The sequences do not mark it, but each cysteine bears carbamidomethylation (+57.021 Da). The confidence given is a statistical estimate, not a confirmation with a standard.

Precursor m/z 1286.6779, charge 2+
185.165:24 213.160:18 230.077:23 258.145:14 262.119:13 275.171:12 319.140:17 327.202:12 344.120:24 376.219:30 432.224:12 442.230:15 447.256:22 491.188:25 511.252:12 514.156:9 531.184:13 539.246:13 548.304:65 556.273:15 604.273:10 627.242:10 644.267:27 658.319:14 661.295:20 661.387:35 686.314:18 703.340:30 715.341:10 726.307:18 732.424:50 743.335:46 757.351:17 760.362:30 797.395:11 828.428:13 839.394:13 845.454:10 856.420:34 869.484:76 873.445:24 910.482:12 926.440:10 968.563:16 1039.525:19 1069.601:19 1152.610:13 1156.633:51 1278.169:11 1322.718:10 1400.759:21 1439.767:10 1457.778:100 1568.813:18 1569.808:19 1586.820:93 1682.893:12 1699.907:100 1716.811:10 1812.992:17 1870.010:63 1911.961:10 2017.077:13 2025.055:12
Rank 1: VINDNFGIIEGLMSTVHAITATQK - very high, 99%
Elemental formula: C113H186N30O36S | Precursor error: +1.8 ppm | Intensity explained: 82% | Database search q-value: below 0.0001 | Precursor neutral mass: 2571.341 Da
Assigned peaks:
185.165 24 a2
213.160 18 b2
230.077 23 int. ND
258.145 14 y2-NH3
262.119 13 int. NF
275.171 12 y2
319.140 17 int. NFG
327.202 12 b3
344.120 24 int. NDN
376.219 30 y3
432.224 12 int. NFGI
442.230 15 b4
447.256 22 y4
491.188 25 int. NDNF
511.252 12 unknown
514.156 9 unknown
531.184 13 unknown
539.246 13 b5-NH3
548.304 65 y5
556.273 15 b5
604.273 10 unknown
627.242 10 unknown
644.267 27 unknown
658.319 14 unknown
661.295 20 unknown
661.387 35 y6
686.314 18 b6-NH3
703.340 30 b6
715.341 10 unknown
726.307 18 unknown
732.424 50 y7
743.335 46 b7-NH3
757.351 17 unknown
760.362 30 b7
797.395 11 unknown
828.428 13 unknown
839.394 13 unknown
845.454 10 a8
856.420 34 b8-NH3
869.484 76 y8
873.445 24 b8
910.482 12 unknown
926.440 10 unknown
968.563 16 unknown
1039.525 19 unknown
1069.601 19 y10
1152.610 13 unknown
1156.633 51 y11
1278.169 11 precursor-NH3^2+
1322.718 10 unknown
1400.759 21 y13
1439.767 10 y14-H2O
1457.778 100 y14
1568.813 18 y15-H2O
1569.808 19 y15-H2O 13C
1586.820 93 y15
1682.893 12 y16-NH3
1699.907 100 y16
1716.811 10 unknown
1812.992 17 y17
1870.010 63 y18
1911.961 10 b18
2017.077 13 y19
2025.055 12 b19

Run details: Material from Dicentrarchus labrax was analysed. Recorded for this sample: material: liver; time: 85 days of feeding. Proteolysis: trypsin. Mass spectrometer used: Q Exactive.